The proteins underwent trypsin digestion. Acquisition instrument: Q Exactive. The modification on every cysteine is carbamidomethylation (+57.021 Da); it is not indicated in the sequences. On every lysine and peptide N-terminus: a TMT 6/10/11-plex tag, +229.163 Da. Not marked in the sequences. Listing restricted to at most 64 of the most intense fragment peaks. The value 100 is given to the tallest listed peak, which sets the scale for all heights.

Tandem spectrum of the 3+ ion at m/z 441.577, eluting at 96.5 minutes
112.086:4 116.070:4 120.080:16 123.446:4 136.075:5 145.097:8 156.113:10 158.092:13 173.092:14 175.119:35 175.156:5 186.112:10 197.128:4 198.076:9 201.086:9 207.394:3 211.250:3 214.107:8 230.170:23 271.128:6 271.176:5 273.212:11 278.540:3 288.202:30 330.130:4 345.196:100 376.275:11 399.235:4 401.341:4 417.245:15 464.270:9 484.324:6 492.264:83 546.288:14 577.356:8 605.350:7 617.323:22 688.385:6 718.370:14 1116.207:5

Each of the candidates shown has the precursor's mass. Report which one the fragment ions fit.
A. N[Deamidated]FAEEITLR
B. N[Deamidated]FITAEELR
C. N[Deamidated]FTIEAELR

B. Count the b and y ions that match: 4 for A, 9 for B and 6 for C.

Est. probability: 99%
Labelled peaks:
R-NH3 immonium	112.086
F immonium	120.080
int(TA-CO)	145.097
y1-NH3+	158.092
int(TA)	173.092
y1+	175.119
int(AE)	201.086
whole tag	230.170
y2-NH3+	271.176
y2+	288.202
int(AEE)	330.130
b1+	345.196
y3-H2O+	399.235
y3+	417.245
a2+	464.270
b2+	492.264
y4+	546.288
a3+	577.356
b3+	605.350
y5+	617.323
b4-H2O+	688.385
y6+	718.370